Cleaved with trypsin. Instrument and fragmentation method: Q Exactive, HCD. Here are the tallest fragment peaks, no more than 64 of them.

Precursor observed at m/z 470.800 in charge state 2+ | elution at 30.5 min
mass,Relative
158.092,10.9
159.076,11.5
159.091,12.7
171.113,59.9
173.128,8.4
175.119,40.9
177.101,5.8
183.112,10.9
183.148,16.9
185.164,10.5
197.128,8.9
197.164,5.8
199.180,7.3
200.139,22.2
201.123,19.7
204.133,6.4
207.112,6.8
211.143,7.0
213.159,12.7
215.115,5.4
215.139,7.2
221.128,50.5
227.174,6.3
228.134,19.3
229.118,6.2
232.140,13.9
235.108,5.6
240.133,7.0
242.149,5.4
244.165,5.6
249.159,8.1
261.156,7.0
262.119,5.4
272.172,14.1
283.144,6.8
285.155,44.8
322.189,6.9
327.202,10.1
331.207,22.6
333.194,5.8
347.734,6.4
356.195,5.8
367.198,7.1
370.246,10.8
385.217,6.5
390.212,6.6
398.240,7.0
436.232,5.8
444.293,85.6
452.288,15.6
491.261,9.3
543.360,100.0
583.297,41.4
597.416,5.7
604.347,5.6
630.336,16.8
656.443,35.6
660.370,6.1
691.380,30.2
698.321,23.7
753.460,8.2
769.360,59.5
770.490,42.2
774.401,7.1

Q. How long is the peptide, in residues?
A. 9 residues.

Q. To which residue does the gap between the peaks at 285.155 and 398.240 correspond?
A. Observed difference: 113.085. Matching residue: leucine or isoleucine (L/I). Residue mass: 113.084.

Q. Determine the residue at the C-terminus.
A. R (arginine).

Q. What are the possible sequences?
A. GLNLVLVGR
Estimated probability: 99%

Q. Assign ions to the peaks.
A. 158.092 [y_1-NH3+]; 171.113 [b_2+]; 175.119 [y_1+]; 185.164 [internal-LV-CO]; 200.139 [internal-LN-CO]; 213.159 [internal-LV]; 215.115 [y_2-NH3+]; 228.134 [internal-LN]; 232.140 [y_2+]; 285.155 [b_3+]; 327.202 [internal-NLV]; 331.207 [y_3+]; 370.246 [a_4+]; 398.240 [b_4+]; 444.293 [y_4+]; 543.360 [y_5+]; 656.443 [y_6+]; 753.460 [y_7-NH3+]; 770.490 [y_7+]

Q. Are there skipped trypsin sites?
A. None present.

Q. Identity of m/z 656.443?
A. The identity of the m/z 656.443 peak is y_6+: the last 6 residues (LVLVGR), charge 1+.